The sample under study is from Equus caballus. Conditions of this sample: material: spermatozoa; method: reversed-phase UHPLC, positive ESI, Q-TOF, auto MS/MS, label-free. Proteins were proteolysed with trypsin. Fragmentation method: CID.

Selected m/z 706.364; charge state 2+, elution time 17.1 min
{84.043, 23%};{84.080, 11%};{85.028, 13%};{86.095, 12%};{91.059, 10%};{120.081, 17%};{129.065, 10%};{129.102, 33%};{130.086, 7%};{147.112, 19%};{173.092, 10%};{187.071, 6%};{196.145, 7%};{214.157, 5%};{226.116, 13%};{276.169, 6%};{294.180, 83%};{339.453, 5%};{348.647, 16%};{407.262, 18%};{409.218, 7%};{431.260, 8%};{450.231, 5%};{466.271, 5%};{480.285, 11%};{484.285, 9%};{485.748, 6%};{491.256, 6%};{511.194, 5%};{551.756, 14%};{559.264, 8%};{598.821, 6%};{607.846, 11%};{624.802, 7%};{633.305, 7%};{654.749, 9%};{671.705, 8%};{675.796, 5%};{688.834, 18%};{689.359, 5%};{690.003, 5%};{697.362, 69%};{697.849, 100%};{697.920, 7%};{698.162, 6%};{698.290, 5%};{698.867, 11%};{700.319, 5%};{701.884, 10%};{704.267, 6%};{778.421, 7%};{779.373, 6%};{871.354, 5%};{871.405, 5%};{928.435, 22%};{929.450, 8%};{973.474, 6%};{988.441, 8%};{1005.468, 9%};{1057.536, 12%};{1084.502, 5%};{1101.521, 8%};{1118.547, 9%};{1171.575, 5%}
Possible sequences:
* QLNKGGEYDIFK 0.90
Modified residues: none | Calculated monoisotopic mass: 1410.7143 Da | Share of listed intensity explained: 61% | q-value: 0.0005 | Source protein: Golgi associated RAB2B interactor family member 3 (GARIN3, A0A9L0SY79) | Protein positions: 85-96 | Measured neutral mass: 1410.713 Da
What each peak is:
84.043 imm(E-H2O)
84.080 imm(K-NH3)
86.095 imm(L/I)
120.081 imm(F)
129.102 y1-H2O
130.086 y1-NH3
147.112 y1
187.071 internal-GE
214.157 a2
276.169 y2-H2O
294.180 y2
407.262 y3
466.271 b4-H2O
484.285 b4
624.802 b11-NH3²⁺
633.305 b11²⁺
697.362 parent-H2O²⁺
697.849 parent-NH3²⁺
871.405 y7
928.435 y8
988.441 b9-NH3
1005.468 b9
1101.521 b10-NH3
1118.547 b10